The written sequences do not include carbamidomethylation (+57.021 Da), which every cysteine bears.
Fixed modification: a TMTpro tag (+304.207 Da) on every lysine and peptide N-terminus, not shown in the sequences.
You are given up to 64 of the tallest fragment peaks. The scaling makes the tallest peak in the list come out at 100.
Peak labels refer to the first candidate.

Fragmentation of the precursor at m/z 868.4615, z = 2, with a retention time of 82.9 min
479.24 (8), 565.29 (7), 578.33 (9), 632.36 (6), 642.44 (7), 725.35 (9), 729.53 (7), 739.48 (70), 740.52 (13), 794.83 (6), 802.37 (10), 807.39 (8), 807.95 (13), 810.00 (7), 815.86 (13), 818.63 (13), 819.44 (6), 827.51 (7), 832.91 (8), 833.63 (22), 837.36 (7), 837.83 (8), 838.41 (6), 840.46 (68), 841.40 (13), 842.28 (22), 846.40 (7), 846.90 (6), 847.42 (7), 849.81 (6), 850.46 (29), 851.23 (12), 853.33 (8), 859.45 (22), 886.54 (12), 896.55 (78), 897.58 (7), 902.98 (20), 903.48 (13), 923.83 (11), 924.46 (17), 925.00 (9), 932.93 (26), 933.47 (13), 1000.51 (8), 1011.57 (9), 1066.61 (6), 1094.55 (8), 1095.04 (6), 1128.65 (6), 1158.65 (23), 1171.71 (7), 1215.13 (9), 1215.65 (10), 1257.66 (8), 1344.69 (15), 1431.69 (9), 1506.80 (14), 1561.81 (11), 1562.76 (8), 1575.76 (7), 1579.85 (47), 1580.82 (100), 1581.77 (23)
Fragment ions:
896.55,y8
1011.57,y9 +D
1158.65,y10 +F
1257.66,y11 +V
1344.69,y12 +S
479.24,b2 +SS
578.33,b3 +V
725.35,b4 +F
840.46,b5 +D
1561.81,b12
859.45,parent-H2O 2+
841.40,b5 isotope
897.58,y8 isotope
1562.76,b12 isotope
Possible identities:
1. SSVFDSYTGSLLR, near certain
Calculated monoisotopic mass: 1734.9113 Da; Bonds covered: 6 of 12; Protein: Mannose-1-phosphate guanylyltransferase / Phosphomannomutase (KY5_1117c, A0A291Q3S1); Location: 527-539; Taxon: Streptomyces formicae

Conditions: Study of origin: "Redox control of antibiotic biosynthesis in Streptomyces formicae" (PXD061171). The biological source of the sample is Streptomyces formicae. Cleavage enzyme: trypsin. Instrument used: Orbitrap Eclipse. Fragmentation used: CID. MS2 resolution: low (0.5 m/z tolerance).